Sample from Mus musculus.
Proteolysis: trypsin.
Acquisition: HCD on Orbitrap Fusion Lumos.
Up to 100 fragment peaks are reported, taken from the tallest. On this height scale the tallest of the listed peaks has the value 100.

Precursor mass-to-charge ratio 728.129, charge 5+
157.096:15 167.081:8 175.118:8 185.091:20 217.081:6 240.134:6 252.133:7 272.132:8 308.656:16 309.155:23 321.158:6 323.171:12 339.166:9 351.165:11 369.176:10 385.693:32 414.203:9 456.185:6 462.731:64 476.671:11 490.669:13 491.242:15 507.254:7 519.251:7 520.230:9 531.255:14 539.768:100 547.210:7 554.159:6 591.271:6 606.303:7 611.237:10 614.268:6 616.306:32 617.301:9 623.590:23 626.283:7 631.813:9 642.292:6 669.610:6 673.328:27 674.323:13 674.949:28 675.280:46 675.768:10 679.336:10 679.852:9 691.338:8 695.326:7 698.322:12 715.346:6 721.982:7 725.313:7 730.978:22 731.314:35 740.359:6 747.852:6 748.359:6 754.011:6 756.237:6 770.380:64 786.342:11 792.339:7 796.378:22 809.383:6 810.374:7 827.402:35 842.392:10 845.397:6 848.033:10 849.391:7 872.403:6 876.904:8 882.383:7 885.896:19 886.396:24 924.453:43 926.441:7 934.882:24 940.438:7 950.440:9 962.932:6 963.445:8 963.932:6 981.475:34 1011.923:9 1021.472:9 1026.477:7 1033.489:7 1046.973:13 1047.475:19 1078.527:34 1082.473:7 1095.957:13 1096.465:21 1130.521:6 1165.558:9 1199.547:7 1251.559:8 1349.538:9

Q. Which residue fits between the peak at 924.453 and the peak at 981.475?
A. Taking the difference yields 57.022, in agreement with glycine (G), residue mass 57.021.

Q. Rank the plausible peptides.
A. RDS[Phospho]DMASHIQQPGGHGNPGPAPSPSPGPGPGPGASER
Match confidence: 95%
Competing matches: -

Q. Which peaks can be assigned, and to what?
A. int PS-28 at 157.10, int PS-18 at 167.08, y1 at 175.12, int PS at 185.09, int SE at 217.08, int PGP at 252.13, b2 at 272.13, y6^2+ at 308.66, int PGPG at 309.16, int PGPA at 323.17, int PSPG at 339.17, int PSPS at 369.18, y8^2+ at 385.69, y9^2+ at 414.20, b4-98 at 456.19, y10^2+ at 462.73, b8^2+ at 490.67, y11^2+ at 491.24, int PGPAPS at 507.25, y5 at 519.25, int PGGHGN at 520.23, y12-17^2+ at 531.26, y12^2+ at 539.77, b9^2+ at 547.21, b4 at 554.16, b10^2+ at 611.24, y6 at 616.31, b17^3+ at 623.59, b11-98^2+ at 626.28, y14^2+ at 631.81, y7 at 673.33, b19^3+ at 674.95, b19^3+ isotope at 675.28, y16-17^2+ at 715.35, b21^3+ at 730.98, b21^3+ isotope at 731.31, b6 at 756.24, y8 at 770.38, b23^3+ at 792.34, y9-18 at 809.38, y9-17 at 810.37, y9 at 827.40, b17-98^2+ at 885.90, b17-98^2+ isotope at 886.40, y10 at 924.45, b17^2+ at 934.88, b19-98^2+ at 962.93, y11 at 981.48, b19^2+ at 1011.92, b21-98^2+ at 1046.97, b21-98^2+ isotope at 1047.48, y12 at 1078.53, b21^2+ at 1095.96, b21^2+ isotope at 1096.47, y13 at 1165.56, b11-98 at 1251.56, b11 at 1349.54

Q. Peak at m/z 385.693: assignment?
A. The peak at m/z 385.693 belongs to y8^2+, i.e. the last 8 residues (PGPGASER), charge 2+.

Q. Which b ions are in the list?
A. b2, b4, b6, b8, b9, b10, b11, b17, b19, b21 and b23.

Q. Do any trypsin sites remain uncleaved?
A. Missed cleavages: 1; C-terminal to R1.

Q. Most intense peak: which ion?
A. Peak m/z 539.768 -> y12^2+: the last 12 residues (PGPGPGPGASER), charge 2+.